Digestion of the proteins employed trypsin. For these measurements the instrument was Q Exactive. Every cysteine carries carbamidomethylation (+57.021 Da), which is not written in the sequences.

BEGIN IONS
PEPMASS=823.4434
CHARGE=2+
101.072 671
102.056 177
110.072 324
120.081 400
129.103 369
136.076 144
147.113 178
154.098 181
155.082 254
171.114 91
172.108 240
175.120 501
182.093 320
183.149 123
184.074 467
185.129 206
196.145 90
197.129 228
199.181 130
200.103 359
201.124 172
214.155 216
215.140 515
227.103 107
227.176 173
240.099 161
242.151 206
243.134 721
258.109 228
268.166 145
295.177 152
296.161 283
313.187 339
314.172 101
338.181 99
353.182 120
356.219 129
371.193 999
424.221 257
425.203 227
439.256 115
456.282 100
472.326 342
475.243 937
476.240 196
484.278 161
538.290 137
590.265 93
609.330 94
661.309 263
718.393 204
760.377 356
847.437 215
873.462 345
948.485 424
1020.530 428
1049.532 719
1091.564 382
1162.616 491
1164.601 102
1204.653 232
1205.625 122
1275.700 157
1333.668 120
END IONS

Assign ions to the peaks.
475.243  y3
243.134  internal LE
101.072  a1
215.140  internal LE-CO
175.120  y1
1020.530  y8
120.081  imm. F
1091.564  y9
200.103  b2
760.377  y6
873.462  y7
313.187  b3
110.072  imm. H
182.093  b2-H2O
296.161  b3-NH3
661.309  y5
424.221  b4-H2O
172.108  a2
1204.653  y10
425.203  b4-NH3
185.129  internal AL
102.056  imm. E
295.177  b3-H2O
136.076  imm. Y
538.290  b5-NH3
356.219  internal LEL
314.172  internal ALE
338.181  y2
609.330  b6-NH3
590.265  y4
171.114  internal VA

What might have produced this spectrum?
QALELAFLVADHYR (very strong, 99%)

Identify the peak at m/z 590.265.
mz=590.265; ion=y4; description=the last 4 residues (DHYR), charge 1+

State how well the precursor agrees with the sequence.
The calculated m/z equals 823.4385; accordingly, the error equals +6.0 ppm.